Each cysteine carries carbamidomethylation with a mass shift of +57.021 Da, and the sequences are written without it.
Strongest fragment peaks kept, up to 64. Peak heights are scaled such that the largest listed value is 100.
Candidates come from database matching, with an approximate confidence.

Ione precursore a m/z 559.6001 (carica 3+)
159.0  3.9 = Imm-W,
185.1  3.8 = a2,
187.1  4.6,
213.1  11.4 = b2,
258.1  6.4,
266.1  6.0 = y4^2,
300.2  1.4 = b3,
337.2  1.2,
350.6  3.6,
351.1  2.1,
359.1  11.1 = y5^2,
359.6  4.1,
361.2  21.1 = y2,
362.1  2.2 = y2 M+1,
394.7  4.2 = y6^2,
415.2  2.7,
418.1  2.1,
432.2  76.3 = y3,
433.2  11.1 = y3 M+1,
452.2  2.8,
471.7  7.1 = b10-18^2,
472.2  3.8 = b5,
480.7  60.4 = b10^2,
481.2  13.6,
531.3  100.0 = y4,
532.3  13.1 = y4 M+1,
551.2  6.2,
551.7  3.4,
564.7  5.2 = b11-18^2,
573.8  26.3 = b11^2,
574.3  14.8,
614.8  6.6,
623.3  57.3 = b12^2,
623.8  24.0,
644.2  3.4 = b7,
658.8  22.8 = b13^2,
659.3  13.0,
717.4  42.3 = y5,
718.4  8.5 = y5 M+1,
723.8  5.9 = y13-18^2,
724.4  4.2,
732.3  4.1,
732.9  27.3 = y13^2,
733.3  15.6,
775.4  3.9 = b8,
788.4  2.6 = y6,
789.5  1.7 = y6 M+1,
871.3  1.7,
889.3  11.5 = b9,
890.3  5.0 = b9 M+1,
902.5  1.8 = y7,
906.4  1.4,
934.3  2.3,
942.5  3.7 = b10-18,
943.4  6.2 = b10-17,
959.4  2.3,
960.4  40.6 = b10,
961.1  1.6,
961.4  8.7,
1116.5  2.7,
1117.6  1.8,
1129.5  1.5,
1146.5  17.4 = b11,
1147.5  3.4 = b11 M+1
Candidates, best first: {"IVSDGN(deam)GMNAWVAWR": "probable"}
Modified residues: deamidation on N6 | Monoisotopic mass: 1675.7777 Da | Precursor mass error: +0.5 ppm | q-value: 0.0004 | Precursor neutral mass: 1675.778 Da | Residues the ladder does not order: I1-V2, D4-G5, N6-G7, W14-R15

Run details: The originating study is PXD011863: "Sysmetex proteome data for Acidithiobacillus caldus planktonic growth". Organism(s): Acidithiobacillus caldus. Conditions of this sample: material: planktonic cells. Protein cleavage by trypsin. Instrument | LTQ Orbitrap Elite. Fragment tolerance: 0.5 m/z.